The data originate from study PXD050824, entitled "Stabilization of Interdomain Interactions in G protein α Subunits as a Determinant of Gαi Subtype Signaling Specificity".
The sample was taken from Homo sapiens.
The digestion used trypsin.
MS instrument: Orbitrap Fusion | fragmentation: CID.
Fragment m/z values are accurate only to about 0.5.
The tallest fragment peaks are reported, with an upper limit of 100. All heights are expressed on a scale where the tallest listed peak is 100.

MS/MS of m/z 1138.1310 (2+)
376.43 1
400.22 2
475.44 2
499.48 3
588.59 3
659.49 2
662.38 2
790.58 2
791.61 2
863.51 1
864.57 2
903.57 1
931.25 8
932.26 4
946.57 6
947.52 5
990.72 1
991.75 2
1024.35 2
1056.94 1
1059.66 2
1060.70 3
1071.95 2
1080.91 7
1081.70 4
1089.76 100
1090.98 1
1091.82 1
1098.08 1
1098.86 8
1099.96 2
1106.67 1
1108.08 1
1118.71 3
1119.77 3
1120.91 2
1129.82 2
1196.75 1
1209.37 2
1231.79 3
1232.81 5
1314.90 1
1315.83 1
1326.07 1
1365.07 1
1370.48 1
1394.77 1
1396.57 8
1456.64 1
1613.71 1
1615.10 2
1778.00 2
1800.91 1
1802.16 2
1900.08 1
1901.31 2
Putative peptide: (tmt)-AVVYSNT(ph)IQSIMAIVK(tmt)
Confidence: 0.80
Alternative assignments: (tmt)-AVVYS(ph)NTIQSIMAIVK(tmt) 0.10
Localization is not certain.
Protein: Guanine nucleotide-binding protein G(i) subunit alpha-2 (GNAI2, P04899); Protein positions: 71-86; Taxon: Homo sapiens; Measured neutral mass: 2274.247 Da
Fragment annotation for the first candidate: {"y2": 475.44, "b3": 499.48, "y3": 588.59, "y4": 659.49, "y5": 790.58, "b7-H3PO4": 946.57, "y7": 990.72, "b8-H3PO4": 1059.66, "y8": 1118.71, "y9": 1231.79, "y10-H3PO4": 1314.90, "y10-H3PO4 iso1": 1315.83, "y14-H3PO4": 1778.00, "b15-H3PO4": 1802.16, "b15": 1900.08}